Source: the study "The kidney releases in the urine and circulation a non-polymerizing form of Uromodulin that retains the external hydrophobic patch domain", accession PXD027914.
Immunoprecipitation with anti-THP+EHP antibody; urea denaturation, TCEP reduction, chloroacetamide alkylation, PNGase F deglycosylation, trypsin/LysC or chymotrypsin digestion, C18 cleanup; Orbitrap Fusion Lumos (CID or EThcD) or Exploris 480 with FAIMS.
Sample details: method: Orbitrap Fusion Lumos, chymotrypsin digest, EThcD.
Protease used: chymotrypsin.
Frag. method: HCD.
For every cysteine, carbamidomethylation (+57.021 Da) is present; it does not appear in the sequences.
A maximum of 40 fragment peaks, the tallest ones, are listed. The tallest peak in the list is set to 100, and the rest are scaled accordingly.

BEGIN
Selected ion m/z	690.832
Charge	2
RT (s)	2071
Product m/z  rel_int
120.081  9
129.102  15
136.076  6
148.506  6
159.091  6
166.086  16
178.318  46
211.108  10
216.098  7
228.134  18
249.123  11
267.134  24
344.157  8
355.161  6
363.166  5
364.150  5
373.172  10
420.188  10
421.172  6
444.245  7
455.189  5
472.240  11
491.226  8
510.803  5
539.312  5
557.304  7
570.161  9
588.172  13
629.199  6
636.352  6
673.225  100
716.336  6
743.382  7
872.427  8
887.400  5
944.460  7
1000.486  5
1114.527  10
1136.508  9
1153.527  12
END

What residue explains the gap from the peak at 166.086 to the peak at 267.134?
Observed difference: 101.048. Matching residue: threonine (T). Residue mass: 101.048.

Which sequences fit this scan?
{"VQKSNWEAGNTF": "secure, 99%"}

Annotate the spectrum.
immonium F (120.081), immonium W (159.091), y1 (166.086), b2-NH3 (211.108), int NT (216.098), b2 (228.134), y2-H2O (249.123), y2 (267.134), int AGNT (344.157), y3-H2O (363.166), y3-NH3 (364.150), y4-H2O (420.188), y4-NH3 (421.172), b8(2+) (472.240), y5-H2O (491.226), b5 (557.304), b6 (743.382), b7 (872.427), b9 (1000.486), b10 (1114.527), y10-NH3 (1136.508), y10 (1153.527)